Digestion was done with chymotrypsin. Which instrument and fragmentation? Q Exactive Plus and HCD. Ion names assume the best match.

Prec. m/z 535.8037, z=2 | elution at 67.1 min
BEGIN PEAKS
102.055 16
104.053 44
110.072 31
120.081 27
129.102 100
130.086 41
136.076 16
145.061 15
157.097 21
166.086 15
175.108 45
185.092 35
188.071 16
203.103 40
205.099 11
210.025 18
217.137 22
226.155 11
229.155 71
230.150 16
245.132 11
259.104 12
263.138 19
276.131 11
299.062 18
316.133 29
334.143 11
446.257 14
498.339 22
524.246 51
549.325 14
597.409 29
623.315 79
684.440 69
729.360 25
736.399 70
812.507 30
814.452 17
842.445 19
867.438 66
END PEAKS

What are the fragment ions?
b2 = 145.061; y2 = 229.155; b3 = 259.104; y4 = 498.339; y5 = 597.409; y6 = 684.440; b7 = 729.360; a8 = 814.452; b8 = 842.445

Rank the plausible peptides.
  SGNQSVRLPL	confident, 99%

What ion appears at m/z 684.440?
m/z 684.440 is labelled y6, which refers to the last 6 residues (SVRLPL), charge 1+.